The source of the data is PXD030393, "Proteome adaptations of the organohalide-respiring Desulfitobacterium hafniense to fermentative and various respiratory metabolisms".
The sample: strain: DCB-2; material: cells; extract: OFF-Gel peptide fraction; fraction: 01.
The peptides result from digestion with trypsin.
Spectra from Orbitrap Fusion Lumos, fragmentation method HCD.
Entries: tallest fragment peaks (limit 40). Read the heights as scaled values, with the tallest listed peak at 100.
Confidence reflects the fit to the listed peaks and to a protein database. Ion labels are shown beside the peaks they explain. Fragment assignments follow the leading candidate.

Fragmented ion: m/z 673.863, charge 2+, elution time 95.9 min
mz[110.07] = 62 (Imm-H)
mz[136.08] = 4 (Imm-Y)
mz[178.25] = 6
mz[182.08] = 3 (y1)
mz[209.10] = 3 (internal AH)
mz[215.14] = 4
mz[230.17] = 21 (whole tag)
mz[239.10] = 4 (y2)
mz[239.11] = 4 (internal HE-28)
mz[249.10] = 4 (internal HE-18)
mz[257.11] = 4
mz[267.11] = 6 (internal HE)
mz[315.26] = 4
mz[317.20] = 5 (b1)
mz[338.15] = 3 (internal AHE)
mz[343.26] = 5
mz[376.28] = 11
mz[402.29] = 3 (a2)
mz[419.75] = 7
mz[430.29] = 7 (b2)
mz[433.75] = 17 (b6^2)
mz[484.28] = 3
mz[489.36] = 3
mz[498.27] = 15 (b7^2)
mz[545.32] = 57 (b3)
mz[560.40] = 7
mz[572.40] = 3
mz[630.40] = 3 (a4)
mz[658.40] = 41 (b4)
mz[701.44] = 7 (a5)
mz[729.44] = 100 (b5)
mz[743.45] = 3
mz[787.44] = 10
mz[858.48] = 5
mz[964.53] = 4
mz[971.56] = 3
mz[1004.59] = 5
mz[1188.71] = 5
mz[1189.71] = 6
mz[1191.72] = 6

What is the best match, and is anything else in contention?
(+229.16)-SIDIAHELGY [confident]

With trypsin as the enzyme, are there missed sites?
No missed sites.